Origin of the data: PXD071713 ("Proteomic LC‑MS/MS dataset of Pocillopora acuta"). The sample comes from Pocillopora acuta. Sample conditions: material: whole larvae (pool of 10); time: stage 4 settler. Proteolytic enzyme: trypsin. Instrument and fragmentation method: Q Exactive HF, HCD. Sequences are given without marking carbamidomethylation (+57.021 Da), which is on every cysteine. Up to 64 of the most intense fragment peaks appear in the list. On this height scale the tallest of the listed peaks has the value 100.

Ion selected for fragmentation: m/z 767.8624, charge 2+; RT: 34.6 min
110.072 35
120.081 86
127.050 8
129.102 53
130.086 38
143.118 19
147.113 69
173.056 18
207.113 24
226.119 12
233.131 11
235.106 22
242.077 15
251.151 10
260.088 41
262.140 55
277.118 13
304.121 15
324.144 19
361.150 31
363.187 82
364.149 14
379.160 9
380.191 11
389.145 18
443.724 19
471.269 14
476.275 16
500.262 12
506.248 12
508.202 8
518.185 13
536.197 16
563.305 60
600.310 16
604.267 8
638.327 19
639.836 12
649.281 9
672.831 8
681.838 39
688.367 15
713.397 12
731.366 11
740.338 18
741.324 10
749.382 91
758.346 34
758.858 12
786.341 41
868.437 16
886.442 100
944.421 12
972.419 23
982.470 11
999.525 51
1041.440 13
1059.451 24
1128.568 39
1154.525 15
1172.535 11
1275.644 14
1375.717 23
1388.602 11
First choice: GDSFELHWSITDK (confidence 99%)
Mods: none
Calculated mass: 1533.7100 Da
Precursor error: +0.2 ppm
Intensity explained: 84%
From protein: Choloylglycine hydrolase/NAAA C-terminal domain-containing protein (PMEA_00025239, A0AAU9XLN9)
Stretches of unproven order: G1-D2
Peak annotations:
y1: 147.113
y2: 262.140
y3: 363.187
y4: 476.275
y5: 563.305
y6: 749.382
y7: 886.442
y7^2: 443.724
y8: 999.525
y8^2: 500.262
y9: 1128.568
y10: 1275.644
y10^2: 638.327
y11^2: 681.838
b2: 173.056
b3: 260.088
b5: 536.197
b6: 649.281
b7: 786.341
b8: 972.419
b9: 1059.451
b10: 1172.535
b12: 1388.602
y1-H2O: 129.102
y1-NH3: 130.086
y6-H2O: 731.366
y7-H2O: 868.437
y11-H2O^2: 672.831
b3-H2O: 242.077
b4-H2O: 389.145
b5-H2O: 518.185
b9-H2O: 1041.440
b10-H2O: 1154.525
a5: 508.202
a7: 758.346
a8: 944.421
precursor-H2O^2: 758.858
internal SF-CO: 207.113
internal SF: 235.106
internal LH: 251.151
internal FE: 277.118
internal HW: 324.144
internal SFE: 364.149
internal ELH: 380.191
H immonium: 110.072
F immonium: 120.081